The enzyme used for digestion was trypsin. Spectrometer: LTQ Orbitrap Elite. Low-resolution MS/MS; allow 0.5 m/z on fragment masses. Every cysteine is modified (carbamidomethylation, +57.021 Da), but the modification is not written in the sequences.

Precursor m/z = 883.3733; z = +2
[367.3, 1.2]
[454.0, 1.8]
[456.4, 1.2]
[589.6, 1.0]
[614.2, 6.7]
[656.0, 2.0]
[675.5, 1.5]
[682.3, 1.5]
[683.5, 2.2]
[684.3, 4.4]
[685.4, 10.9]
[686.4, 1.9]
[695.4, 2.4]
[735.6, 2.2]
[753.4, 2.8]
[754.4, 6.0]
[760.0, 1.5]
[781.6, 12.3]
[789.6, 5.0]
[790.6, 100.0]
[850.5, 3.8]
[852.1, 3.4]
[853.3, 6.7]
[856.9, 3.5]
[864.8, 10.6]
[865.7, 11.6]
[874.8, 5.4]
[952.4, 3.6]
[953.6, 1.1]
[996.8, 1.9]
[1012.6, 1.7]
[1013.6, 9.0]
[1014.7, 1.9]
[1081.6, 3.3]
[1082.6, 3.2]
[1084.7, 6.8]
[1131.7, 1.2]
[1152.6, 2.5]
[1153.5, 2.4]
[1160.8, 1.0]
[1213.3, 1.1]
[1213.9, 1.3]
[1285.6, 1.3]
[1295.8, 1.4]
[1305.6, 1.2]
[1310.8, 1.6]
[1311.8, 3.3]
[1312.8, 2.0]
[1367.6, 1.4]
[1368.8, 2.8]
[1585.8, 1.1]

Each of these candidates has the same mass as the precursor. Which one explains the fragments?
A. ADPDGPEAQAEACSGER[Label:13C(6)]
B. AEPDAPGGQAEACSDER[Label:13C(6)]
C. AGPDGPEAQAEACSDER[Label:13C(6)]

A
Looking at matched b and y ions, we get 20 for A, 2 for B and 3 for C.

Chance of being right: 99%
What each peak is: {"y(3)": 367.3, "y(5)": 614.2, "y(13)(2+)": 684.3, "y(6)": 685.4, "y(6) M+1": 686.4, "b(8)": 753.4, "y(15)-H2O(2+)": 781.6, "y(15)(2+)": 790.6, "b(10)": 952.4, "y(9)": 1013.6, "y(9) M+1": 1014.7, "b(11)": 1081.6, "y(10)": 1084.7, "b(12)": 1152.6}